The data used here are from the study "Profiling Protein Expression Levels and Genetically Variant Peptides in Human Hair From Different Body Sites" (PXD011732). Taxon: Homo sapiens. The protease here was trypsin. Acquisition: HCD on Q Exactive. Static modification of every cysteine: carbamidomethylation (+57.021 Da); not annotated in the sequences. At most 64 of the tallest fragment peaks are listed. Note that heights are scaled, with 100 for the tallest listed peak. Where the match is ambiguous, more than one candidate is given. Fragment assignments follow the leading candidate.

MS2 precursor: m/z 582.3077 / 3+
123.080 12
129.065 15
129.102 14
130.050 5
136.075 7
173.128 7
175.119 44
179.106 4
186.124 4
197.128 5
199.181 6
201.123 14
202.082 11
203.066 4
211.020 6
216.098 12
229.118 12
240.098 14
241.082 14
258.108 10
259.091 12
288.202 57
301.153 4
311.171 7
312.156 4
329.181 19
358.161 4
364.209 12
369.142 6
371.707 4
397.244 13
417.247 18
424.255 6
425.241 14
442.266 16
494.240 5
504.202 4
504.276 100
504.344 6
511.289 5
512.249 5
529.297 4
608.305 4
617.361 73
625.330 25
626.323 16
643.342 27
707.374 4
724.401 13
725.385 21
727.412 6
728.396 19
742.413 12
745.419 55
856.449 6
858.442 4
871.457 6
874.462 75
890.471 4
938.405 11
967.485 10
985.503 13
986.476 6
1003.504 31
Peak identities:
internal SL-CO 173.128
y1 175.119
internal SL 201.123
internal SN 202.082
b2 216.098
internal VE 229.118
internal EQ-H2O 240.098
internal EE-H2O 241.082
internal EQ 258.108
internal EE 259.091
y2 288.202
internal SNV 301.153
b3-H2O 311.171
b3-NH3 312.156
b3 329.181
internal VEE 358.161
y6-H2O²⁺ 364.209
y3 417.247
b4-H2O 424.255
b4-NH3 425.241
b4 442.266
y4 504.276
b5-H2O 511.289
b5 529.297
y5 617.361
b6-H2O 625.330
b6 643.342
b7-H2O 724.401
b7-NH3 725.385
y6-H2O 727.412
y6-NH3 728.396
b7 742.413
y6 745.419
y7-H2O 856.449
b8 871.457
y7 874.462
y8-H2O 985.503
y8-NH3 986.476
y8 1003.504
Peptide matches:
* QSLISNVEEQLSEIR	confident
PTMs: none
Calculated monoisotopic mass: 1743.9003 Da
Cleavages seen: 13 of 14
Source protein: Keratin, type I cuticular Ha8 (KRT38, O76015)
Organism: Homo sapiens
Precursor neutral mass: 1743.901 Da
Specificity: one end was not made by the enzyme